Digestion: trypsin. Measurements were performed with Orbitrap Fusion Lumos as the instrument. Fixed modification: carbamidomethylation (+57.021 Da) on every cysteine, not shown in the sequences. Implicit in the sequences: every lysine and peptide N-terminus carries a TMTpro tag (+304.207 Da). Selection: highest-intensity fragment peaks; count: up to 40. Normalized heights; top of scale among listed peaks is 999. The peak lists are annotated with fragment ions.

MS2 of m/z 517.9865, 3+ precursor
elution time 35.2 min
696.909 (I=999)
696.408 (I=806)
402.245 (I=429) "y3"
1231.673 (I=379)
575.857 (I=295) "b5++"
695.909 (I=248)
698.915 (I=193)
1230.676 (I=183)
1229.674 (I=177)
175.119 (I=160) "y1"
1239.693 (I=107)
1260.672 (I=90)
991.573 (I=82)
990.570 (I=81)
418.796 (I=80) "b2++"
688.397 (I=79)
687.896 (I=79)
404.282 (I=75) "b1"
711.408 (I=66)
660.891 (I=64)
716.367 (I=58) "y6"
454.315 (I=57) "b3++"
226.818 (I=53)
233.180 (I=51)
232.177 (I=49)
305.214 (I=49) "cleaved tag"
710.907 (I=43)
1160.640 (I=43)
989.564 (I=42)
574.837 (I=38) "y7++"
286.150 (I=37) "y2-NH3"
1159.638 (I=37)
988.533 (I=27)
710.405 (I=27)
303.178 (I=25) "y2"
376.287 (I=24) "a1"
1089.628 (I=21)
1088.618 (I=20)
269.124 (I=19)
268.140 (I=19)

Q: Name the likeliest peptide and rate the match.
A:
1) VKAQDVQR	0.99

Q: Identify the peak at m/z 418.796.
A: m/z 418.796 corresponds to b2++, i.e. the first 2 residues (VK), charge 2+.

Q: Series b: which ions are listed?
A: b1, b2, b3 and b5.

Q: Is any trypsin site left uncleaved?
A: Yes: after K2 (1 in all).

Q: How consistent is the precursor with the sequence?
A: -0.8 ppm, based on a calculated m/z of 517.9869.